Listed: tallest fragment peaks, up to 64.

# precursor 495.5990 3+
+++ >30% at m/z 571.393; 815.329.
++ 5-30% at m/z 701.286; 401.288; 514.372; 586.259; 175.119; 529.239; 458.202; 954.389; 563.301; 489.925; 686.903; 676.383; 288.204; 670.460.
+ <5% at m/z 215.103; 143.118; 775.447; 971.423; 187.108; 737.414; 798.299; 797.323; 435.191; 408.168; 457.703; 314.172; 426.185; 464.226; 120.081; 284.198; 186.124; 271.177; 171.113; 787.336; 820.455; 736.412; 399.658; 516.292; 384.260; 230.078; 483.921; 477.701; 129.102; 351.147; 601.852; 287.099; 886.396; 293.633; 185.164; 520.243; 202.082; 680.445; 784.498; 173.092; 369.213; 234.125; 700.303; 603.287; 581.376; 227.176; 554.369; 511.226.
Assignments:
175.119 y1 +R
288.204 y2 +L
401.288 y3 +L
514.372 y4 +I
571.393 y5 +G
670.460 y6 +V
784.498 y7 +N
458.202 b4
529.239 b5 +A
586.259 b6 +G
293.633 b6 2+
701.286 b7 +D
351.147 b7 2+
815.329 b8 +N
408.168 b8 2+
457.703 b9 2+ +V
971.423 b10 +G
271.177 y2-NH3
384.260 y3-NH3
554.369 y5-NH3
676.383 y13-H2O 2+
511.226 b5-H2O
797.323 b8-H2O
798.299 b8-NH3
399.658 b8-NH3 2+
954.389 b10-NH3
477.701 b10-NH3 2+
787.336 a8
489.925 p-NH3 3+
143.118 int GI-CO
171.113 int GI
202.082 int DN-CO
227.176 int IL
230.078 int DN
284.198 int GIL
287.099 int GDN
Match: DRGEAGDNVGILLR (99%)
Molecular formula: C61H105N21O22
Precursor error: +0.6 ppm
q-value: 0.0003
From protein: Elongation factor Tu (tuf, F0RA37)
Protein positions: 268-281
Species: Cellulophaga lytica
Peptide ends: one end was not made by the enzyme

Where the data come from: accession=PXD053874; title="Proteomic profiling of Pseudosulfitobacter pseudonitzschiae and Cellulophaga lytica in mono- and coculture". Species listed for the study: Cellulophaga lytica and Pseudosulfitobacter pseudonitzschiae. Conditions of this sample: material: cells from agar colonies; medium: RMAR agar (1.2% agar). Enzyme: trypsin. The instrument in this experiment was Orbitrap Exploris 480; ions were fragmented by HCD.